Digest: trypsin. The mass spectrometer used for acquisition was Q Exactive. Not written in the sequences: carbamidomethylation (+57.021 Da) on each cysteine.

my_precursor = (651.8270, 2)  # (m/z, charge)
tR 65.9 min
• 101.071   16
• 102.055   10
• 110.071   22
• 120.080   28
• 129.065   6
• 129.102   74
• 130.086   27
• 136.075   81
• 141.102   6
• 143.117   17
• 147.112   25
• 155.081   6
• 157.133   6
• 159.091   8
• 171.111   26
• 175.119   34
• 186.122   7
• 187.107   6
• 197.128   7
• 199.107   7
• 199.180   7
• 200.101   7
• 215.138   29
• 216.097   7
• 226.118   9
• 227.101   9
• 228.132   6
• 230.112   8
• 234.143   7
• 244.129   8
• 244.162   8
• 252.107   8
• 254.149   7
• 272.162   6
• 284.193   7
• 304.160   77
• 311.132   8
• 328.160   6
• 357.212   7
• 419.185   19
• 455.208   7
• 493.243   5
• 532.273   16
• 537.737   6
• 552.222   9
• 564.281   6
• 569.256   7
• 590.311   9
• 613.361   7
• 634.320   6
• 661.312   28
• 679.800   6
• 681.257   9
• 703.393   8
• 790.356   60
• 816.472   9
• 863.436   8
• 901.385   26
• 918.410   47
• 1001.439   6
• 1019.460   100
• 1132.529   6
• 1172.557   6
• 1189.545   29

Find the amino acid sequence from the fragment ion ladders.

The precursor sits at m/z 651.8270 with charge 2+, so the neutral mass is 1301.639 Da.

Beginning at water plus a proton (19.018), read the y ions from the C-terminus:
y1 175.119: +156.101 = R
y2 304.160: +129.041 = E
y3 419.185: +115.025 = D
y4 532.273: +113.088 = L/I
y5 661.312: +129.039 = E
y6 790.356: +129.044 = E
y7 918.410: +128.054 = Q
y8 1019.460: +101.050 = T
y9 1132.529: +113.069 = L/I
y10 1189.545: +57.016 = G
From the end of the y ladder to the whole peptide (MH+): 113.10 = L/I

b series read N-terminus first; origin at a proton (1.007):
b2 171.111: +170.104 = tentatively A + V, or G + L/I, order unknown
b3 284.193: +113.082 = L/I

The peptide matched here is IGITQEEIDER; its mass is calculated as 1301.646 Da. The masses do not tell L from I, so that choice is not read from the ladders.

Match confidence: confident, 99%
Marked peaks: 175.119 y1, 304.160 y2, 419.185 y3, 532.273 y4, 661.312 y5, 790.356 y6, 918.410 y7, 1019.460 y8, 1132.529 y9, 1189.545 y10, 171.111 b2, 284.193 b3, 901.385 y7-NH3, 1001.439 y8-H2O, 1172.557 y10-NH3, 143.117 a2, 197.128 IT-H2O internal, 215.138 IT internal, 230.112 TQ internal, 101.071 imm Q, 102.055 imm E